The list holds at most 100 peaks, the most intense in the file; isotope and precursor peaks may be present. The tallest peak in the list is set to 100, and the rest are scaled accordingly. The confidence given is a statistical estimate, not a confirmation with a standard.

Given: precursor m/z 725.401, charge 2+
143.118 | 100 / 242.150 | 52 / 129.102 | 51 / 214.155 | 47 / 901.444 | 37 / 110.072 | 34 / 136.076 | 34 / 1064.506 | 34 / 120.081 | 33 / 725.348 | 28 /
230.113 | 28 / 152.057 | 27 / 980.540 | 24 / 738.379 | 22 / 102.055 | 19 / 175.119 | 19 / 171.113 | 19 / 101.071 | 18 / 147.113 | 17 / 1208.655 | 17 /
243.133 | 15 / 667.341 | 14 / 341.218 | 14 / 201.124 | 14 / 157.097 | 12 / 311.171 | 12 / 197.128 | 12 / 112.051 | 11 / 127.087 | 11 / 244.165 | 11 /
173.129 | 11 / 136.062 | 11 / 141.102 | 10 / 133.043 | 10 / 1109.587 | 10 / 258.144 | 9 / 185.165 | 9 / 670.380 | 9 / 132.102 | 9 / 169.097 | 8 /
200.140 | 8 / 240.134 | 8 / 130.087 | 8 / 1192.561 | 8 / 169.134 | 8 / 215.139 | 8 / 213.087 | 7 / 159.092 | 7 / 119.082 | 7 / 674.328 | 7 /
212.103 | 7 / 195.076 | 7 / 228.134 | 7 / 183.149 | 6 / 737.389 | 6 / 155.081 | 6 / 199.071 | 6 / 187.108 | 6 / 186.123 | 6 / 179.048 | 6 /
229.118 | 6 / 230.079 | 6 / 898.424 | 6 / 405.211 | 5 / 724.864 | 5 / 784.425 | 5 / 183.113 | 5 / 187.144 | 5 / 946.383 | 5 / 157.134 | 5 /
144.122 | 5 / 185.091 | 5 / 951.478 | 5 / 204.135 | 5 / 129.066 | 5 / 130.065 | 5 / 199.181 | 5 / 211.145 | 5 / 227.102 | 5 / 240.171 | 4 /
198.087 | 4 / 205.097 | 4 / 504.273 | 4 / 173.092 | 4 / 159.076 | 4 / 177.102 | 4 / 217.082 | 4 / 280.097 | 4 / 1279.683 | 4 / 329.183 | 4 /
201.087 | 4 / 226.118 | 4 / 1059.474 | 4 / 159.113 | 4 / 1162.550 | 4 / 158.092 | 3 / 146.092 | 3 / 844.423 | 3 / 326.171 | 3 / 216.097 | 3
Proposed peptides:
  [+57.0215]-IAVEPVNPSELPK (prob. 85%)
Calculated monoisotopic mass: 1448.7875 Da; Matched intensity: 36%; Cleavages seen: 8 of 12; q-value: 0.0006; Taxon: Mus musculus; Precursor neutral mass: 1448.787 Da
Fragment matches: 102.055 is imm(E) | 129.102 is y1-18 | 130.087 is y1-17 | 143.118 is a1 | 144.122 is a1 isotope | 147.113 is y1 | 171.113 is b1 | 214.155 is a2 | 242.150 is b2 | 244.165 is y2 | 311.171 is int PVN | 326.171 is int VEP | 341.218 is b3 | 670.380 is y6 | 784.425 is y7 | 980.540 is y9 | 1109.587 is y10 | 1208.655 is y11 | 1279.683 is y12

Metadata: Sample from Mus musculus. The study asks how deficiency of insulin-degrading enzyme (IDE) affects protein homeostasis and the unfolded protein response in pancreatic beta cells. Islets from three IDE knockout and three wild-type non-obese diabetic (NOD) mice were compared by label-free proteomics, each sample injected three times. Recorded for this sample: strain: NOD; material: pancreatic islets. Proteins were digested with trypsin. Tandem mass spectra were obtained on timsTOF. Where isotope peaks gave a fragment's charge, it was converted to its singly charged m/z.